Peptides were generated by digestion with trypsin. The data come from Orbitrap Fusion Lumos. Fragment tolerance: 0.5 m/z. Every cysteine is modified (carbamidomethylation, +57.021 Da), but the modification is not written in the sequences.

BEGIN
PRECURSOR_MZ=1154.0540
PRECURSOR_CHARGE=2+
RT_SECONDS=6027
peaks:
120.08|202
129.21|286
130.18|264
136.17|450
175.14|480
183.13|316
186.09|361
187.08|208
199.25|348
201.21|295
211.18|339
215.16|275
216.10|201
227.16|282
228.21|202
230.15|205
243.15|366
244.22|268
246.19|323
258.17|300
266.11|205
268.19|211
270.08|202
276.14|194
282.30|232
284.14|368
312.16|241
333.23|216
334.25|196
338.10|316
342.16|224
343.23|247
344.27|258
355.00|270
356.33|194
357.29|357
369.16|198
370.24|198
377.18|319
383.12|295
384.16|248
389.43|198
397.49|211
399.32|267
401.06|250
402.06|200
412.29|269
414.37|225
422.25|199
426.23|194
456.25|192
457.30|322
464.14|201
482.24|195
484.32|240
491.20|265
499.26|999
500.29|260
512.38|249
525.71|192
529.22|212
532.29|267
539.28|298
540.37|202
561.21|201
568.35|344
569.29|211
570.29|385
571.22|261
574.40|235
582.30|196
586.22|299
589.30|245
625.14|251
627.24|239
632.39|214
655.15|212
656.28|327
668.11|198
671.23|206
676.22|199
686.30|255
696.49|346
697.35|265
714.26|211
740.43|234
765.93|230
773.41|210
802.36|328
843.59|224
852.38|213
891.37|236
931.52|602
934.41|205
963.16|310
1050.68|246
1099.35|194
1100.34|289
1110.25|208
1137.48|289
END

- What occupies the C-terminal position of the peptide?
  R, arginine.

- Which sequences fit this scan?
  {"[Gln->pyro-Glu]-QPEFTQIDVETSFMTAPQVR": 0.99}

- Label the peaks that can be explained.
  y4 499.26; y1 175.14; y5 570.29; y7 802.36; b3 338.10; b5 586.22; y10 1137.48; y4+i 500.29; a6 686.30; b6 714.26; y6 671.23; Imm-F 120.08; y4-NH3 482.24

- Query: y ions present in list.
  y1, y4, y5, y6, y7 and y10.

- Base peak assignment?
  Ion y4 is the peak at m/z 499.26: the last 4 residues (PQVR), charge 1+.